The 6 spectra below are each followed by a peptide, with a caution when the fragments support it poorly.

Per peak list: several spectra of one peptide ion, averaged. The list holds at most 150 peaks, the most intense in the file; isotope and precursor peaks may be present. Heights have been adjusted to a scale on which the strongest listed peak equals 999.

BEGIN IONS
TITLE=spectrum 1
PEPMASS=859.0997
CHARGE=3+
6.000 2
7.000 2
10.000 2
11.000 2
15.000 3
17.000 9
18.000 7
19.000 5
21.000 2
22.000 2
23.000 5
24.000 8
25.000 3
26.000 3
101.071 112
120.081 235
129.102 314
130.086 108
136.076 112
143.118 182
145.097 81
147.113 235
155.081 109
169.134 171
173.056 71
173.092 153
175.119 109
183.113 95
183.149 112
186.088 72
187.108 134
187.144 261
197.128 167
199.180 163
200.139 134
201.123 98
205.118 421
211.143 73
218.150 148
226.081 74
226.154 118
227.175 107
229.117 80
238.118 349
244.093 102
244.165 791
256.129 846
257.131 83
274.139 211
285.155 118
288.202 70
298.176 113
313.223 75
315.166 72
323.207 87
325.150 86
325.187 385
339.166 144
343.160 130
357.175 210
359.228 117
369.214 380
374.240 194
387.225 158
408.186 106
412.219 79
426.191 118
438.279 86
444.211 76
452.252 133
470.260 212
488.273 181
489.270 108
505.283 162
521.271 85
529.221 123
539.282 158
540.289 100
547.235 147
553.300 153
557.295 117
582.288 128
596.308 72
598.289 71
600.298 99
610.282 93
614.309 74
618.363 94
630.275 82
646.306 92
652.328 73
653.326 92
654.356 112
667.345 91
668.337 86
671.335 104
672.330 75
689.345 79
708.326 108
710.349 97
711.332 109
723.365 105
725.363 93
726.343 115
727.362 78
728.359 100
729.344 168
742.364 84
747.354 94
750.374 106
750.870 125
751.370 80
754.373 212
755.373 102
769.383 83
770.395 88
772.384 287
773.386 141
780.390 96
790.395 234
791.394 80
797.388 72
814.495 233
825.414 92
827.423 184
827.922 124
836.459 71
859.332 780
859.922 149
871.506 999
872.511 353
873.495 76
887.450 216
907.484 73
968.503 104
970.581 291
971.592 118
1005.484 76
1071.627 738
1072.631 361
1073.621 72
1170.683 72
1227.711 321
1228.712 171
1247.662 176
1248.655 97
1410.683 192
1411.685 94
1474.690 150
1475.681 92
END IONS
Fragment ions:
* 256.13 = b3-H2O+
* 205.12 = y2+
* 325.19 = internal PVQ
* 369.21 = b4-H2O+
* 772.38 = b9-H2O+
* 790.40 = b9+
* 887.45 = b10+
* 470.26 = b5-H2O+
* 274.14 = b3+
* 357.18 = internal QID
* 488.27 = b5+
* 387.23 = b4+
* 173.09 = b2+
* 553.30 = internal PVQID
* 773.39 = b9-H2O+ isotope
* 187.11 = y2-H2O+
* 343.16 = internal IDN
* 285.16 = internal NLG
* 557.30 = b6-H2O+
* 359.23 = a4+
* 298.18 = internal TPV
* 101.07 = Q immonium
* 155.08 = b2-H2O+
* 489.27 = b5+ isotope
* 968.50 = b11-H2O+
* 671.34 = b8-H2O+
* 667.35 = internal PVQIDN
* 257.13 = b3-H2O+ isotope
* 145.10 = a2+
* 791.39 = b9+ isotope
* 689.35 = b8+
* 444.21 = internal IDNT
* 672.33 = b8-H2O+ isotope
* 614.31 = b7-H2O+
* 315.17 = y4-H2O+
Likeliest peptide: ATTITSGGTPVQIDNTAGSATANLGAVS [90%]
Calculated monoisotopic mass: 2574.2773 Da

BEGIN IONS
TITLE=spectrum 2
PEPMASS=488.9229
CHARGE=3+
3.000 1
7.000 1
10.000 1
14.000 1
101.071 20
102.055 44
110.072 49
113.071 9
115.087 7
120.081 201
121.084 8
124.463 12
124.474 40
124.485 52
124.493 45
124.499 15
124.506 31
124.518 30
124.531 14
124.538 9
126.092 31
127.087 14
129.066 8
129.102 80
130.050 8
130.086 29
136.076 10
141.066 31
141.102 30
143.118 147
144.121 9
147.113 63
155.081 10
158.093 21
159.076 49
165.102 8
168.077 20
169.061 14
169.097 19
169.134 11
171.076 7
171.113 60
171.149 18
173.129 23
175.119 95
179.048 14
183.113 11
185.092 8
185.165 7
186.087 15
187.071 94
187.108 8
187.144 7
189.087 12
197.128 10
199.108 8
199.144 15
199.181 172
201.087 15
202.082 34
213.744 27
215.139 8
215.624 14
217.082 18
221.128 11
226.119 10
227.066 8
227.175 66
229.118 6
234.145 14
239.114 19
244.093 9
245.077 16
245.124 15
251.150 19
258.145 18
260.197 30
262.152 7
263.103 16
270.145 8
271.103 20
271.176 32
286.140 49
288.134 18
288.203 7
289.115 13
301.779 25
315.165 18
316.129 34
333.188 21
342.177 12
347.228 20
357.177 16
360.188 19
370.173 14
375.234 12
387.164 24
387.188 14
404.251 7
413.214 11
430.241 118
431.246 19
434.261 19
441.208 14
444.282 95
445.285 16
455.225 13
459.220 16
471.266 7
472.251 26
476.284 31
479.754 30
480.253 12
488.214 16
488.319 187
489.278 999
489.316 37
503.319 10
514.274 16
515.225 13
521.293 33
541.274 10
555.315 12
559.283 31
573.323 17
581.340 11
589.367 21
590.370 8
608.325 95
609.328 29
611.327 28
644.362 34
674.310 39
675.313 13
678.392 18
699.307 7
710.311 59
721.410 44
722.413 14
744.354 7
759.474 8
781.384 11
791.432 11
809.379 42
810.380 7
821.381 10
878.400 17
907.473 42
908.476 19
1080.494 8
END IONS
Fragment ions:
* 143.12 = a2+
* 608.33 = y6+
* 129.10 = y1-H2O+
* 147.11 = y1+
* 171.11 = b2+
* 721.41 = y7+
* 102.06 = E immonium
* 907.47 = y9+
* 521.29 = y5+
* 260.20 = y2+
* 130.09 = y1-NH3+
* 609.33 = y6+ isotope
* 347.23 = y3+
* 908.48 = y9+ isotope
* 434.26 = y4+
* 258.15 = b3+
* 315.17 = b4+
* 459.22 = b6+
* 722.41 = y7+ isotope
* 441.21 = b6-H2O+
* 144.12 = a2+ isotope
* 744.35 = b9+
Likeliest peptide: AVSGSGVGELSSSSLK [99%]
Calculated monoisotopic mass: 1463.7468 Da

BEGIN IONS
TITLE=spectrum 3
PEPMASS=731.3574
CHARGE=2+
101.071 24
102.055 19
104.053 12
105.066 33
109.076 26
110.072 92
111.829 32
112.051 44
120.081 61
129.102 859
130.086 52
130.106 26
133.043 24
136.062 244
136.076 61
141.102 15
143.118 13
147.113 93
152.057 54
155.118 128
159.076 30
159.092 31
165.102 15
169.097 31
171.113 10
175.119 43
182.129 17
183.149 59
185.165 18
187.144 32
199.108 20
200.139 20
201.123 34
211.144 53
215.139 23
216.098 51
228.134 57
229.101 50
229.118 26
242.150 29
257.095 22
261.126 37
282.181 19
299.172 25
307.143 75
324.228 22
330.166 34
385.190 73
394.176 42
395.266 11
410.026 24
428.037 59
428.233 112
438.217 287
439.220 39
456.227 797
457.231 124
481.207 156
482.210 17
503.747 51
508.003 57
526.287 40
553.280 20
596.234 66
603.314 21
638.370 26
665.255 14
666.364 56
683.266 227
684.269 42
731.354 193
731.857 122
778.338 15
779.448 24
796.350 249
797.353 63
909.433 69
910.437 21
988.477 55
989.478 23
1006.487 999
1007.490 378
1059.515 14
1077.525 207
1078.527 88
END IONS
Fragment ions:
* 1006.49 = y9+
* 129.10 = y1-H2O+
* 456.23 = b4+
* 1007.49 = y9+ isotope
* 438.22 = b4-H2O+
* 796.35 = y7+
* 683.27 = y6+
* 1077.53 = y10+
* 731.35 = precursor++
* 481.21 = y4+
* 457.23 = b4+ isotope
* 731.86 = precursor++ isotope
* 428.23 = a4+
* 147.11 = y1+
* 1078.53 = y10+ isotope
* 307.14 = y2+
* 385.19 = b3+
* 909.43 = y8+
* 596.23 = y5+
* 797.35 = y7+ isotope
* 183.15 = internal PI-CO
* 666.36 = b6+
* 988.48 = y9-H2O+
* 211.14 = internal PI
* 130.09 = y1-NH3+
* 503.75 = y9++
* 229.10 = a2+
* 684.27 = y6+ isotope
* 394.18 = y3+
* 526.29 = internal PILSD
* 439.22 = b4-H2O+ isotope
* 201.12 = internal LS
* 169.10 = internal AP
* 130.11 = y1-H2O+ isotope
* 638.37 = a6+
* 779.45 = b7+
* 133.04 = C(cam) immonium
* 989.48 = y9-H2O+ isotope
* 324.23 = internal PIL
* 257.10 = b2+
* 603.31 = y11++
* 910.44 = y8+ isotope
* 553.28 = b5+
* 200.14 = internal KA
* 282.18 = internal API
* 482.21 = y4+ isotope
* 778.34 = y7-H2O+
* 141.10 = internal AP-CO
* 665.26 = y6-H2O+
* 1059.52 = y10-H2O+
* 395.27 = internal APIL
Likeliest peptide: C(+39.99)LKAPILSDSSC(+57.02)K [99%]
Calculated monoisotopic mass: 1460.7003 Da

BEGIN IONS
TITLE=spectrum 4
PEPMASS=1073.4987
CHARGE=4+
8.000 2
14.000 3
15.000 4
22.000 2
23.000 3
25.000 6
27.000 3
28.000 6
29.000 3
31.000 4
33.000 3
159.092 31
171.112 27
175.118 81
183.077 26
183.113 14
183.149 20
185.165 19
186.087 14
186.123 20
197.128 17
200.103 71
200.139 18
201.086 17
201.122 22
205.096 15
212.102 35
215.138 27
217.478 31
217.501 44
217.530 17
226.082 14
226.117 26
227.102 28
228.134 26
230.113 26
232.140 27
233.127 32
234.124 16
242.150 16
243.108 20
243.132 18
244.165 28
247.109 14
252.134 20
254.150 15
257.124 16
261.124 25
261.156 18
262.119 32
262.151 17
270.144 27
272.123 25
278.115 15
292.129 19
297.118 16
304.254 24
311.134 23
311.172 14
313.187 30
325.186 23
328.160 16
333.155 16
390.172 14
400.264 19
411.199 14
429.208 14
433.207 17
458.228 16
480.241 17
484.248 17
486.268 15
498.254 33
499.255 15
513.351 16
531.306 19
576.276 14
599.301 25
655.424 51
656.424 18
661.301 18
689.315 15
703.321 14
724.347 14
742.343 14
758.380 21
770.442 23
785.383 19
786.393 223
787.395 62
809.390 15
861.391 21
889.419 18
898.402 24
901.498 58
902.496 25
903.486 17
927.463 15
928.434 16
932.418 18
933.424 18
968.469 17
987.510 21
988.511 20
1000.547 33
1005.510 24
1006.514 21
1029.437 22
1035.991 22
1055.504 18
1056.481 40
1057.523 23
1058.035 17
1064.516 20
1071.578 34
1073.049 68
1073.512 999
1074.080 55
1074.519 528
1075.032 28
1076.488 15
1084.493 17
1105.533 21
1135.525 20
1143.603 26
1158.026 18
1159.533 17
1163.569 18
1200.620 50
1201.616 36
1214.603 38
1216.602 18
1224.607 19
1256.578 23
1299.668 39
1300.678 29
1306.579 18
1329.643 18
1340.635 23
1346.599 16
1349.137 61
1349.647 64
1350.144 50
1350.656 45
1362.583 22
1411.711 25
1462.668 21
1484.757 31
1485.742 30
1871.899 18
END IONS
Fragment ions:
* 200.10 = b2+
* 1349.65 = y25++ isotope
* 1349.14 = y25++
* 901.50 = y8+
* 655.42 = y6+
* 1350.14 = y25++ 2nd isotope
* 1200.62 = y11+
* 1350.66 = y25++ 3rd isotope
* 1299.67 = y12+
* 1214.60 = y22++
* 1201.62 = y11+ isotope
* 1071.58 = y10+
* 1000.55 = y9+
* 498.25 = internal PATLD
* 1484.76 = y14+
* 1485.74 = y14+ isotope
* 1300.68 = y12+ isotope
* 244.17 = y2+
* 270.14 = internal PAT
* 183.08 = b2-NH3+
* 902.50 = y8+ isotope
* 311.13 = b3-NH3+
* 1256.58 = y23-NH3++
* 770.44 = y7+
* 1340.64 = y25-NH3++
* 1035.99 = y19++
* 252.13 = internal PAT-H2O
* 400.26 = y3+
* 1871.90 = y17+
* 1158.03 = y21++
* 656.42 = y6+ isotope
* 903.49 = y8+ 2nd isotope
* 328.16 = b3+
* 333.16 = internal NFA
* 513.35 = y4+
* 927.46 = y17-H2O++
* 499.26 = internal PATLD isotope
* 411.20 = b4-H2O+
* 390.17 = internal QNF
* 576.28 = b5+
* 429.21 = b4+
Likeliest peptide: AQQTFDEN(+0.98)QAQNFAPATLDEAQEEEGQVEAVMDAALRPK [45%]; AQQTFDENQAQN(+0.98)FAPATLDEAQEEEGQVEAVMDAALRPK [45%]
Same sequence; the site is what is uncertain.

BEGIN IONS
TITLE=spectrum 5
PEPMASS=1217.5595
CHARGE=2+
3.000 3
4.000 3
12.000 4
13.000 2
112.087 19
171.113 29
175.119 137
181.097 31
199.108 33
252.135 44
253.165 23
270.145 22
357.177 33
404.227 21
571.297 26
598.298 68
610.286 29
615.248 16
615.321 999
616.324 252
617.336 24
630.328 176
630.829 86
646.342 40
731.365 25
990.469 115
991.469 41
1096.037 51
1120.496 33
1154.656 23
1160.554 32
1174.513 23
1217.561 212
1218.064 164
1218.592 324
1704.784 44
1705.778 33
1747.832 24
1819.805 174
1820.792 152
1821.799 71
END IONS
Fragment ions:
* 615.32 = y5+
* 616.32 = y5+ isotope
* 1217.56 = precursor++
* 1819.81 = b17+
* 1218.06 = precursor++ isotope
* 1820.79 = b17+ isotope
* 175.12 = y1+
* 990.47 = y8+
* 1821.80 = b17+ 2nd isotope
* 598.30 = y5-NH3+
* 1704.78 = b16+
* 252.14 = internal PTA-H2O
* 991.47 = y8+ isotope
* 199.11 = internal PT
* 1705.78 = b16+ isotope
* 357.18 = internal PTAS
* 181.10 = internal PT-H2O
* 171.11 = internal PT-CO
* 731.37 = y12++
* 617.34 = y5+ 2nd isotope
* 270.15 = internal PTA
* 404.23 = y3+
* 112.09 = R-NH3 immonium
Likeliest peptide: DEPTASVSGESDIRPYDPNTQR [90%]
Calculated monoisotopic mass: 2433.1044 Da

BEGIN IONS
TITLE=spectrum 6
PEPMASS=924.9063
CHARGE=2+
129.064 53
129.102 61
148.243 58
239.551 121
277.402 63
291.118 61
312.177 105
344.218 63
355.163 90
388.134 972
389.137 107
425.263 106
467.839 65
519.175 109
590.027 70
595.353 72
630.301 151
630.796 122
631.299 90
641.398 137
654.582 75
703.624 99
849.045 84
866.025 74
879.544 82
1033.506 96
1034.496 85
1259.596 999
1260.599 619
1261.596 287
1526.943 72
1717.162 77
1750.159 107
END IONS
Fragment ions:
* 1259.60 = y9+
* 388.13 = b3+
* 1260.60 = y9+ isotope
* 1261.60 = y9+ 2nd isotope
* 630.30 = y9++
* 630.80 = y9++ isotope
* 519.18 = b4+
* 389.14 = b3+ isotope
* 425.26 = y3+
* 312.18 = y2+
* 1033.51 = y7+
* 631.30 = y9++ 2nd isotope
* 355.16 = internal PEQ
* 1034.50 = y7+ isotope
Likeliest peptide: C(+39.99)IMMAPEQYMWLHR [90%]
Calculated monoisotopic mass: 1847.7980 Da

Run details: The sample analysed here came from Escherichia coli. Fragmentation | HCD.